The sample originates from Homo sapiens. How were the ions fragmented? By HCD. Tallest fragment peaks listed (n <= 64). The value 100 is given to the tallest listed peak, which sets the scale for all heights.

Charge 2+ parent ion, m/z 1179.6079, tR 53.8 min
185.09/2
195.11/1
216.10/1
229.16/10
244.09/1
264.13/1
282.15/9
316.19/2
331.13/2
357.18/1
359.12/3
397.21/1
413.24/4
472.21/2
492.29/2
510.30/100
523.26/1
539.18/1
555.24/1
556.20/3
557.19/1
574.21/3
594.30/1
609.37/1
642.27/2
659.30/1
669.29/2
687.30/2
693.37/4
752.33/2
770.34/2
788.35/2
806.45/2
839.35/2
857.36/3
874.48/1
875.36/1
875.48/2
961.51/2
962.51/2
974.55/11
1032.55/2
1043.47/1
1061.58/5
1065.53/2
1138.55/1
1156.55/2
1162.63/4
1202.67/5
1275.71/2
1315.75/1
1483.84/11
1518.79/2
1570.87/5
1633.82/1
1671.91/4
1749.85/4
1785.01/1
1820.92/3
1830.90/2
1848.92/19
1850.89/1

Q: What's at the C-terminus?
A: That is leucine or isoleucine (L/I).

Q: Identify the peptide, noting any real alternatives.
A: SQDGGELTSPALGLASHQVPPSPL
How sure: 99%

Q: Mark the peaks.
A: y2 = 229.16, y3 = 316.19, y4 = 413.24, y5 = 510.30, y6 = 609.37, y8 = 874.48, y9 = 961.51, y10 = 1032.55, y12 = 1202.67, y13 = 1315.75, y15 = 1483.84, y16 = 1570.87, y17 = 1671.91, y18 = 1785.01, b2 = 216.10, b3 = 331.13, b6 = 574.21, b7 = 687.30, b8 = 788.35, b11 = 1043.47, b12 = 1156.55, b18 = 1749.85, b19 = 1848.92, b22²⁺ = 1065.53, y5-H2O = 492.29, b6-H2O = 556.20, b6-NH3 = 557.19, b7-H2O = 669.29, b8-H2O = 770.34, b9-H2O = 857.36, b12-H2O = 1138.55, b19-H2O = 1830.90, a7 = 659.30, a19 = 1820.92, int(SP) = 185.09, int(PP) = 195.11, int(QD) = 244.09, int(PPS-H2O) = 264.13, int(PPS) = 282.15, int(GGEL) = 357.18, int(DGGE) = 359.12, y9+i = 962.51

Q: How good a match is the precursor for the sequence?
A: Computed m/z 1179.6004, giving +6.3 ppm error.

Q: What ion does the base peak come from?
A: mz=510.30; ion=y5; description=the last 5 residues (PPSPL), charge 1+

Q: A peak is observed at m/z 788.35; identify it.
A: m/z 788.35: b8, the first 8 residues (SQDGGELT), charge 1+.